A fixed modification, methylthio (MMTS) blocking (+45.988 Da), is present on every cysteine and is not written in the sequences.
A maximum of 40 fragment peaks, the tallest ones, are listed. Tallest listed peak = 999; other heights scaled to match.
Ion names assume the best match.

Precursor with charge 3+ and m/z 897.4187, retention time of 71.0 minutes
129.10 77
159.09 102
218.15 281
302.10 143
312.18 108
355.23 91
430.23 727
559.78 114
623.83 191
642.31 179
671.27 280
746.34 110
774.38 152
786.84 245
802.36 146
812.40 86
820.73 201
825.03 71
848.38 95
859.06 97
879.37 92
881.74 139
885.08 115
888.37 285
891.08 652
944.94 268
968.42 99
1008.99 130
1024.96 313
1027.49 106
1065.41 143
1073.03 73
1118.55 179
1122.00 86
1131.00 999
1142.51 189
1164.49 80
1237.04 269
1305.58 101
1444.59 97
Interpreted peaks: 218.15 y2 +AK, 430.23 y4 +PD, 642.31 y6 +PD, 1118.55 y10, 559.78 y10^2, 623.83 y11^2 +K, 774.38 y13^2 +WD, 944.94 y16^2 +PED, 1008.99 y17^2 +K, 1073.03 y18^2 +K, 820.73 y21^3 +AED, 302.10 b3 +DDA, 802.36 b7, 1444.59 b12, 786.84 b13^2 +K, 968.42 b16^2 +PEH, 1024.96 b17^2 +I, 1131.00 b19^2 +PD, 1237.04 b21^2 +PD, 129.10 y1-H2O, 1122.00 b19-H2O^2, 159.09 imm. W
Peptide: DDAEDKKPEDWDKPEHIPDPDAK (0.90)
Theoretical neutral mass: 2689.2144 Da; Organism: Heligmosomoides polygyrus; Neutral mass: 2689.234 Da; Peptide ends: one end was not made by the enzyme

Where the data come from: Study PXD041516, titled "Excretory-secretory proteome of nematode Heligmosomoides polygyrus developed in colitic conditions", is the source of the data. Sample origin: Heligmosomoides polygyrus bakeri. Digest: trypsin. Instrument of acquisition: LTQ Orbitrap Elite.